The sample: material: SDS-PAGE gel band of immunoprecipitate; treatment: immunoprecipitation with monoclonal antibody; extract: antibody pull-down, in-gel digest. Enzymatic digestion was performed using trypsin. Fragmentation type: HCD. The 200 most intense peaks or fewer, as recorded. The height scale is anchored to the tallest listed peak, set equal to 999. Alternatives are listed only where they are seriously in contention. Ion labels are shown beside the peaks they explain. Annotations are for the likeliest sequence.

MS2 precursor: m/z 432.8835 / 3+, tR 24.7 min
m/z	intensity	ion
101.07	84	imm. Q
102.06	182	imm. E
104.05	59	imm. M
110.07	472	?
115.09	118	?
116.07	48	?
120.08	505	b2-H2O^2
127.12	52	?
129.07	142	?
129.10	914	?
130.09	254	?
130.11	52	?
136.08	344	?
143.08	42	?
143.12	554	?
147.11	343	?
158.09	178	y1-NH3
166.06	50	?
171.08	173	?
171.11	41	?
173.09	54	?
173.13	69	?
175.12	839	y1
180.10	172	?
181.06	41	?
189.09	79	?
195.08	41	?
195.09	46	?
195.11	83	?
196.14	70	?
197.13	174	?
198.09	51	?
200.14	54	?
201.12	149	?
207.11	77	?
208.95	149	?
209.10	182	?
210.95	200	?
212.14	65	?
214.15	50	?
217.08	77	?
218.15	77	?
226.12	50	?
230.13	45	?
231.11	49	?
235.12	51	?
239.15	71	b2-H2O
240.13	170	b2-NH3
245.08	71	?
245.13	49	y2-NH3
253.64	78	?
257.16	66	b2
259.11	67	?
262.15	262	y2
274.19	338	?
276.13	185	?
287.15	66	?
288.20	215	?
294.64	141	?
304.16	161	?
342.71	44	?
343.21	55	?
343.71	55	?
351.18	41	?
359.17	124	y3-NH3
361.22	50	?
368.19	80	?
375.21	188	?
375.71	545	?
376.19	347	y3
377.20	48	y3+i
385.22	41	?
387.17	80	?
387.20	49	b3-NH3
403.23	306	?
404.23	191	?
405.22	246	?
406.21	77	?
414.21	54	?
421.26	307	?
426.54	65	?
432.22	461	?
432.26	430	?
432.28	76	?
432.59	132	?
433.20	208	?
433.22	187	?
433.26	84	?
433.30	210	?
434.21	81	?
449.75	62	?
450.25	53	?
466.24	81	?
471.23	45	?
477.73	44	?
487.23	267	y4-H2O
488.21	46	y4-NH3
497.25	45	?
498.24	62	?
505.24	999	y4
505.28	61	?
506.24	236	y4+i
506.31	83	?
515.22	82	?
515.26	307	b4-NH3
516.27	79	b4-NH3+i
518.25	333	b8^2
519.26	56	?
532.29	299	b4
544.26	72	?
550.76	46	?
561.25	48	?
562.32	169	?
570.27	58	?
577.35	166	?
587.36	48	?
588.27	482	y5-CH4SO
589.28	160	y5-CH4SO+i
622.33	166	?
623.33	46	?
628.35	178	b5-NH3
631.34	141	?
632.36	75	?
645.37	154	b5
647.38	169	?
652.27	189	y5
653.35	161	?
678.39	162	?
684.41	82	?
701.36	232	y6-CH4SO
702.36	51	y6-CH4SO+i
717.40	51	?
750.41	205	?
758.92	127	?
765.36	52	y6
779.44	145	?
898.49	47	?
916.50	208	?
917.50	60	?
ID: KQFQLM(ox)ENSR [very strong, 99%]
Chemical formula: C54H89N17O18S; Mass error: -0.4 ppm; Explained intensity: 33%; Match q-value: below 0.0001; Protein: PALM2-AKAP2 fusion protein (PALM2AKAP2, Q9Y2D5); Precursor neutral mass: 1295.629 Da; Order not fixed by the main ion series: K1-Q2, F3-Q4